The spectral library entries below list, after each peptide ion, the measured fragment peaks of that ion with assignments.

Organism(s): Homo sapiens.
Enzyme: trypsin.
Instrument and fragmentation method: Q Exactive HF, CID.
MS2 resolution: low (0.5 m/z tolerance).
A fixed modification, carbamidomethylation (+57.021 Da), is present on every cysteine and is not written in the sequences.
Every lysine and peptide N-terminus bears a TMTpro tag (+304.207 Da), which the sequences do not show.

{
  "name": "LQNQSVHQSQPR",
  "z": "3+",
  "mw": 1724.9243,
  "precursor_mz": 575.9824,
  "moz": [607.4,567.1,752.3,668.6,558.0,570.1,615.3,512.7,376.7,541.0,556.3,487.2,543.8,546.3,429.3,554.5,564.2,418.3,784.9,523.5,438.3,549.6,533.9,783.4,559.1,875.4,548.3,718.7,728.0,518.1,753.4,974.4,272.3,620.5,851.5,660.4,786.5,785.8,555.3,667.8],
  "rel": [1000,517,352,324,283,267,220,190,180,167,154,153,145,142,138,135,133,121,104,104,102,98,97,97,92,90,90,89,82,81,80,80,78,77,73,70,68,68,64,63],
  "label": ["","","y6","","","parent-H2O+++","y5","","y6++","","b7++","y4","","b2","","","","b1","","","b5++","","y9++","","","b5","","","b10++","","y6 13C","b6","y2","b8++","y7","b3","","","",""]
}
How sure: 0.99

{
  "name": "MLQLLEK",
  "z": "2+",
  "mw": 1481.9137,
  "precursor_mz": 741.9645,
  "moz": [811.4,724.3,733.0,550.4,812.0,451.3,725.3,1032.6,1327.8,693.5,1325.8,321.2,1322.7,721.1,629.3,710.5,706.3,549.3,761.7,580.4,677.3,436.3,709.4,1047.6,903.6,1328.7,714.4,698.3,934.6,1324.7,1323.8,548.4,699.4,1326.8,790.5,708.4,719.9,662.4,418.2,726.2],
  "rel": [1000,414,196,179,175,130,101,85,76,75,74,74,71,69,64,63,61,60,59,55,55,55,55,55,54,54,50,48,48,48,45,44,44,43,41,41,40,40,39,39],
  "label": ["","","parent-H2O++","","","y1","","b6","","y3","","","","","","","","b2","","y2","b3","b1","","y6","b5","","","","y5","","","","","","b4","","","","",""]
}
How sure: 0.99

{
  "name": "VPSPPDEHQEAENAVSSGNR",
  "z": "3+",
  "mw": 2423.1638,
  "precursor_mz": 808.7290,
  "moz": [972.6,755.8,756.4,776.3,776.9,1011.1,897.5,790.5,404.2,1133.6,799.6,919.0,953.0,520.3,711.0,1004.5,764.6,646.5,746.5,780.4,773.1,774.1,786.7,791.4,588.4,1134.6,787.5,796.7,903.4,700.0,1026.5,775.3,619.3,765.5,737.4,933.4,717.4,1261.5,690.3,451.3],
  "rel": [1000,885,520,416,376,304,298,298,290,289,263,228,221,210,198,186,184,173,170,164,160,149,148,146,139,137,135,134,124,120,120,113,113,111,110,106,105,99,94,89],
  "label": ["","","","","","y19++","b6","","b1","y11","","y17++","b15++","y5","b10++","y10","y14++","b9++","b11++","","","","","","b3","y11 13C","","","b14++","y13++","b7","","y6","","b11-H2O++","y9","","y12","y7",""]
}
How sure: 0.99

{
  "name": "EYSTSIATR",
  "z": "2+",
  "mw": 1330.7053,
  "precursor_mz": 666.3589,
  "moz": [648.4,649.3,1174.6,1176.6,657.5,402.3,1058.6,644.5,1171.6,403.3,898.5,1177.6,1175.6,634.5,1173.6,613.9,1172.6,401.3,434.2,274.1,836.2,451.2,631.4,650.2,1102.5,560.3,630.5,654.5,1056.6,622.4,473.4,854.4,640.0,474.3,651.9,621.4,1157.6,735.4,332.2,561.4],
  "rel": [1000,916,661,461,455,401,343,324,305,274,257,236,230,208,195,178,158,156,152,149,147,137,136,135,123,119,114,111,110,109,106,104,102,98,98,88,82,81,81,80],
  "label": ["y6","","","","parent-H2O++","","","","","","y8","","","","","","","","b1","y5++","","","y6-NH3","","","","","","b7","","","b5-H2O","","","","","b8","y7","",""]
}
How sure: 0.99